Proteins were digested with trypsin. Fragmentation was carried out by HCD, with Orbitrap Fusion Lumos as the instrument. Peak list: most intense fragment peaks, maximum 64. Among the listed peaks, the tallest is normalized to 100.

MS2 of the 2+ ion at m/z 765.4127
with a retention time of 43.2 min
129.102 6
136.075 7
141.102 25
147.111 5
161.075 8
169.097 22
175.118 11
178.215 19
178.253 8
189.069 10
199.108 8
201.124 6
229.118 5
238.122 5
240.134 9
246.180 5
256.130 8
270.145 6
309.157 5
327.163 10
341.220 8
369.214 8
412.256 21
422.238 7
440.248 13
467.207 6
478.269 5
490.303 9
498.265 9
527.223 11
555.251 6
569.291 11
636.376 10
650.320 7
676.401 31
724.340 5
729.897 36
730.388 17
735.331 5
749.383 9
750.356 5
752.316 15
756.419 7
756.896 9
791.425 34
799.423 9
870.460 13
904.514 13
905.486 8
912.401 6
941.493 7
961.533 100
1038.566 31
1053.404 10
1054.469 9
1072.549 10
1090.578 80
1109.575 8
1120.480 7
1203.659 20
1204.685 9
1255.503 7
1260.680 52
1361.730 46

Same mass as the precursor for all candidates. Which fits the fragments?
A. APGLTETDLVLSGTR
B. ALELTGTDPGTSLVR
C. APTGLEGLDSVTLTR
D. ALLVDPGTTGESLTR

Option C. Compare the matched b and y ions: 8 for A, 2 for B, 16 for C and 2 for D.

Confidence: 0.99
Fragment matches:
| m/z | ion |
|---|---|
| 141.102 | a2 |
| 169.097 | b2 |
| 175.118 | y1 |
| 199.108 | internal PT |
| 201.124 | internal VT |
| 229.118 | internal LD |
| 256.130 | internal PTG |
| 270.145 | b3 |
| 309.157 | b4-H2O |
| 327.163 | b4 |
| 369.214 | internal PTGL |
| 412.256 | a5 |
| 422.238 | b5-H2O |
| 440.248 | b5 |
| 490.303 | y4 |
| 569.291 | b6 |
| 676.401 | y6 |
| 729.897 | y14++ |
| 756.419 | p-H2O++ |
| 756.896 | p-NH3++ |
| 791.425 | y7 |
| 904.514 | y8 |
| 961.533 | y9 |
| 1072.549 | y10-H2O |
| 1090.578 | y10 |
| 1203.659 | y11 |
| 1260.680 | y12 |
| 1361.730 | y13 |